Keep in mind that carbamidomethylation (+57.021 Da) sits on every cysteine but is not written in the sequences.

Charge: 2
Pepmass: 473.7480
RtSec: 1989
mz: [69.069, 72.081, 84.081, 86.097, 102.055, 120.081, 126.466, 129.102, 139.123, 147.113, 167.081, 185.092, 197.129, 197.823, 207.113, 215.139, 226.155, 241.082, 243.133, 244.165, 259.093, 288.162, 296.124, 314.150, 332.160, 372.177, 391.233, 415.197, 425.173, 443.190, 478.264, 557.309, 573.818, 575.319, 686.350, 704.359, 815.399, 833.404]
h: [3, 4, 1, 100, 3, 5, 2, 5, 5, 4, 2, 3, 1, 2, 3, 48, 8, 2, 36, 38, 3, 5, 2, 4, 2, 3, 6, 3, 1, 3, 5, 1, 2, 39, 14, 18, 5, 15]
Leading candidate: IEEPSFPK
Probability: 0.99
Chemical formula: C44H67N9O14
Monoisotopic mass: 945.4807 Da
Bonds covered: 7 of 7
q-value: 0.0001
Protein match: Uncharacterized protein (SMACR_01472, A0A8S8ZQB1)
Protein's organism: Sordaria macrospora
Order taken from the database: none
Peaks accounted for: imm(K-17) (84.081), imm(L/I) (86.097), imm(E) (102.055), imm(F) (120.081), y_1-18 (129.102), y_1 (147.113), PS-18 internal (167.081), PS internal (185.092), a_2 (215.139), y_2-18 (226.155), EE-18 internal (241.082), b_2 (243.133), y_2 (244.165), EE internal (259.093), y_5^2 (288.162), PSF-18 internal (314.150), PSF internal (332.160), b_3 (372.177), y_3 (391.233), y_4 (478.264), y_5-18 (557.309), y_5 (575.319), y_6-18 (686.350), y_6 (704.359), y_7-18 (815.399), y_7 (833.404)

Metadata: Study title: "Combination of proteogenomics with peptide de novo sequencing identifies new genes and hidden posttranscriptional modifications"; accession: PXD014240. In terms of species, the sample is from Sordaria macrospora. Sample details: strain: R19027 (wild type); genotype: wild type; genome: PRJNA391581; material: mycelium; time: 7 days; medium: BMM liquid medium; method: trypsin digestion, pH 8. Protease used: trypsin.